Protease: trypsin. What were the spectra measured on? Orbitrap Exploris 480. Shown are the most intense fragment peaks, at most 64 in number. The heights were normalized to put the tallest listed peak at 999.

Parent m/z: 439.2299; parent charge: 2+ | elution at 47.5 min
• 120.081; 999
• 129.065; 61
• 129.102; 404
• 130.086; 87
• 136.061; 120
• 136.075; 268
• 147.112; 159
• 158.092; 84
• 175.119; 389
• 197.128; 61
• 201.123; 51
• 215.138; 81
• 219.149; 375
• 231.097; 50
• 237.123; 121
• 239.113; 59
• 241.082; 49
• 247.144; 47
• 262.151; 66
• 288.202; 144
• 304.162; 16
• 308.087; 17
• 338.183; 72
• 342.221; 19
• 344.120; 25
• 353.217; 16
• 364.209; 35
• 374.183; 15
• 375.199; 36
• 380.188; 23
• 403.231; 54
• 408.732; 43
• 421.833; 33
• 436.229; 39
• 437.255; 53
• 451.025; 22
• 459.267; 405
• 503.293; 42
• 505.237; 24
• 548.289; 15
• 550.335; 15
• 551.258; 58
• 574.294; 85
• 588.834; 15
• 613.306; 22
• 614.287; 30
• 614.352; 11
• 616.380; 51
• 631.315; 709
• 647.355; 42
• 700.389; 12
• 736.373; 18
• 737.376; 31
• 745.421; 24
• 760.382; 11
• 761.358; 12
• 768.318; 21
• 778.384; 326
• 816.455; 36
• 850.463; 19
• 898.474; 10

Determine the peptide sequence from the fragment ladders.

Charge 2+ and m/z 439.2299 put the neutral mass of the precursor at 876.445 Da.

The y series is read from the C-terminus and starts from water plus a proton (19.018):
y1 175.119: +156.101 = R
y2 288.202: +113.083 = L/I
y4 459.267: +171.065 = a gap that fits G + N (order open)
y5 574.294: +115.027 = D
y6 631.315: +57.021 = G
y7 778.384: +147.069 = F
Spacing between the final y ion and MH+: 99.07 = V

The b ions, taken from the N-terminus, build up from a proton (1.007):
b2 247.144: +246.137 = a gap that fits F + V (order open)
b3 304.162: +57.018 = G

These singly charged ions give only part of the sequence: VFGD(171.065 Da)LR. Mass does not tell L from I, so L stands for either.

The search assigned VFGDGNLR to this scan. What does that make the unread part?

GN accounts for the 171.065 gap (calc. 171.064).
Calculated mass 876.445 Da; observed 876.445 Da.

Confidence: 99%
Fragment ions:
Imm-F 120.081
y1-NH3 158.092
y1 175.119
a2 219.149
b2 247.144
y2 288.202
b3 304.162
internal GDGN 344.120
y4 459.267
y5 574.294
y6-H2O 613.306
y6-NH3 614.287
y6 631.315
y7-NH3 761.358
y7 778.384
Likely co-fragmented peptide: EEEIAELKAER [z=3] - y3 375.199, y4 503.293, y5 616.380, y6 745.421, y7 816.455